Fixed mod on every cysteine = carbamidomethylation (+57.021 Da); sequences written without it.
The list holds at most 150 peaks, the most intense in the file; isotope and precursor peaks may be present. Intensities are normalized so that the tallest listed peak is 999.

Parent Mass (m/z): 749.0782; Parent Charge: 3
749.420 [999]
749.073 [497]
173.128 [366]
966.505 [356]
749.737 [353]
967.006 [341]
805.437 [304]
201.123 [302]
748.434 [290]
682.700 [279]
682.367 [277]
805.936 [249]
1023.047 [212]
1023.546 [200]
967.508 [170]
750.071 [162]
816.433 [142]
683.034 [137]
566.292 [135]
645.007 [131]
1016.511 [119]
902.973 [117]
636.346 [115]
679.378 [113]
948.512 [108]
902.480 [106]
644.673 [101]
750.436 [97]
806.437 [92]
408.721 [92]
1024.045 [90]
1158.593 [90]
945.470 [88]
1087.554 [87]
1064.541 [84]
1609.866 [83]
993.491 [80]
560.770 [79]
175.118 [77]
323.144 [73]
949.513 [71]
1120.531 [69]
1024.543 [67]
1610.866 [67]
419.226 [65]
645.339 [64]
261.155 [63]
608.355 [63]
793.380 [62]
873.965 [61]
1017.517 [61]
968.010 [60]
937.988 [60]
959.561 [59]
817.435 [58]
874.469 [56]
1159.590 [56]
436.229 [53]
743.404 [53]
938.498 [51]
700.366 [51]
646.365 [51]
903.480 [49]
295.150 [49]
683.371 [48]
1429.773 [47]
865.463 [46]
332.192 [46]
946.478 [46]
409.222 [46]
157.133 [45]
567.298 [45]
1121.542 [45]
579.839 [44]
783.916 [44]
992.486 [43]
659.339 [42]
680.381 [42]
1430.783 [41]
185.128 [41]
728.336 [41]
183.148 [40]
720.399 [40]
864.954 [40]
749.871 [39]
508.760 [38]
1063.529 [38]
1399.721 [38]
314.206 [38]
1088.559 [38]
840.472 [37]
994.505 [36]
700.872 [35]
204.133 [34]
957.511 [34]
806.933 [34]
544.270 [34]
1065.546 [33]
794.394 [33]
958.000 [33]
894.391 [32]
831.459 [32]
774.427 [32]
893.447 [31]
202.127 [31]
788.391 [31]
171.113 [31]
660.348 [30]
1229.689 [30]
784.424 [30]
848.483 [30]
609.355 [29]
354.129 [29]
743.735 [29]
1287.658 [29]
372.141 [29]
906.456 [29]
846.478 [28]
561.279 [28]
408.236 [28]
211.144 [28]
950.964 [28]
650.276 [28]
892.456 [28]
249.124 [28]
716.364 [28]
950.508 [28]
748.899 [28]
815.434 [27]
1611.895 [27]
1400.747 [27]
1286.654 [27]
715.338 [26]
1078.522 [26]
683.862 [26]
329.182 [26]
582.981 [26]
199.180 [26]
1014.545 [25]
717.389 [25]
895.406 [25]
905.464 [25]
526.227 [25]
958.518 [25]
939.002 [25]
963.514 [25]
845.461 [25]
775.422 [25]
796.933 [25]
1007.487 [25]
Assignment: SLIGAGHPILQAAAEHLFSAGGK, probability 0.90
Molecular formula: C101H161N29O29
Calculated mass: 2244.2015 Da
Mass error: +5.0 ppm
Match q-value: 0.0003
Observed mass: 2244.213 Da
Stretches of unproven order: S1-L2, P8-I9, G22-K23
Ions assigned: 204.13: y2, 261.16: y3, 332.19: y4, 419.23: y5, 566.29: y6, 679.38: y7, 816.43: y8, 408.72: y8(2+), 945.47: y9, 1016.51: y10, 508.76: y10(2+), 1087.55: y11, 544.27: y11(2+), 1158.59: y12, 1286.65: y13, 1399.72: y14, 700.37: y14(2+), 1609.87: y16, 805.44: y16(2+), 873.97: y17(2+), 902.48: y18(2+), 937.99: y19(2+), 966.51: y20(2+), 644.67: y20(3+), 1023.05: y21(2+), 682.37: y21(3+), 201.12: b2, 314.21: b3, 636.35: b7, 846.48: b9, 959.56: b10, 579.84: b12(2+), 1229.69: b13, 1429.77: b15, 783.92: b16(2+), 840.47: b17(2+), 957.51: b19(2+), 796.93: y16-17(2+), 864.95: y17-18(2+), 865.46: y17-17(2+), 958.00: y20-17(2+), 1014.55: y21-17(2+), 831.46: b17-18(2+), 948.51: b19-18(2+), 173.13: a2, 743.40: prec-17(3+), 749.07: prec(3+), 171.11: internal-IG, 183.15: internal-PI-28, 211.14: internal-PI, 323.14: internal-GAGH, 202.13: b2 13C, 409.22: y8(2+) 13C, 567.30: y6 13C, 645.01: y20(3+) 13C, 645.34: y20(3+) 13C2, 680.38: y7 13C, 682.70: y21(3+) 13C, 683.03: y21(3+) 13C2, 683.37: y21(3+) 13C3, 700.87: y14(2+) 13C, 743.74: prec-17(3+) 13C, 784.42: b16(2+) 13C, 805.94: y16(2+) 13C, 806.44: y16(2+) 13C2, 806.93: y16(2+) 13C3, 817.44: y8 13C, 874.47: y17(2+) 13C, 938.50: y19(2+) 13C, 939.00: y19(2+) 13C2, 946.48: y9 13C, 967.01: y20(2+) 13C, 967.51: y20(2+) 13C2, 968.01: y20(2+) 13C3, 1017.52: y10 13C, 1023.55: y21(2+) 13C, 1024.05: y21(2+) 13C2, 1024.54: y21(2+) 13C3, 1088.56: y11 13C, 1159.59: y12 13C, 1287.66: y13 13C, 1430.78: b15 13C, 1610.87: y16 13C

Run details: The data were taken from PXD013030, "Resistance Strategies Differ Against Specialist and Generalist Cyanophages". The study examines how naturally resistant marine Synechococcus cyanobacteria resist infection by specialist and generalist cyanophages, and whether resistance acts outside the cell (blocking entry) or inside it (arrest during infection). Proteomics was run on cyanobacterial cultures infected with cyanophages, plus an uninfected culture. Sample details: organism: Synechococcus; treatment: cyanophage infection. Enzymatic digestion was performed using trypsin. Fragment spectra were generated by HCD and measured on Q Exactive.